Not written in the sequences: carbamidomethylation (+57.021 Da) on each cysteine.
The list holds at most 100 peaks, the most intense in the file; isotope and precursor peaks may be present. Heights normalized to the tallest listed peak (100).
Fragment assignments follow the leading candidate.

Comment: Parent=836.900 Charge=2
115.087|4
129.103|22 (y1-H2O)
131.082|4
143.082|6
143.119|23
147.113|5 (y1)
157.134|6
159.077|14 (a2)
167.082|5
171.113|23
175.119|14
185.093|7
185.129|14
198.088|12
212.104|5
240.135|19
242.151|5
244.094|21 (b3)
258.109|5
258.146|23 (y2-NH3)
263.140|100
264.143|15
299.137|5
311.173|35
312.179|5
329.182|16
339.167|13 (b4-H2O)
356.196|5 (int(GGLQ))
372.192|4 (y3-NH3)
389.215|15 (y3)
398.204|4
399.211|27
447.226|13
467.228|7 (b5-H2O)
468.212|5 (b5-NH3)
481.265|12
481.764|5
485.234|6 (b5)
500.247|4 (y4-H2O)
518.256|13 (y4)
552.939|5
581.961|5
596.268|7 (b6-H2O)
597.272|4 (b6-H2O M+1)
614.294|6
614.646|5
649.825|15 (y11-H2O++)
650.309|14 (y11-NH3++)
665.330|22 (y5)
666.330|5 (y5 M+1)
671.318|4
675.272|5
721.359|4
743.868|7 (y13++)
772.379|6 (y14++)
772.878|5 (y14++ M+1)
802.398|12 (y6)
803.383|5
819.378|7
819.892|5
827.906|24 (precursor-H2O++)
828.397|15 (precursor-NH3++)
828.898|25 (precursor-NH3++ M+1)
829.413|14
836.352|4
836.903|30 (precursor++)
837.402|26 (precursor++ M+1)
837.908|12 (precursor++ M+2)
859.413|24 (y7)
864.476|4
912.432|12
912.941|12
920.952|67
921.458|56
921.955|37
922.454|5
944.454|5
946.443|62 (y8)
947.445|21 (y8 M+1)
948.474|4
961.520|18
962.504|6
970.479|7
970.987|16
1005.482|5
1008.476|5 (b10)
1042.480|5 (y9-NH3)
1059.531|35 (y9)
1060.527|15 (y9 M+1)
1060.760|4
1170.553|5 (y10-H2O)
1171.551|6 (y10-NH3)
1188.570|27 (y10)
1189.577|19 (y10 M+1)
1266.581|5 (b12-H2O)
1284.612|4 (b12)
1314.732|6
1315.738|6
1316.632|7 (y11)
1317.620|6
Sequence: EGGLQELSGHFENQK [fairly confident, 90%]
Mods: none
Chemical formula: C71H109N21O26
Calculated monoisotopic mass: 1671.7853 Da
Bond coverage: 13 of 14
Neutral mass: 1671.785 Da
Stretches of unproven order: N13-Q14

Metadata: The material is from Homo sapiens. The fragments were produced by HCD.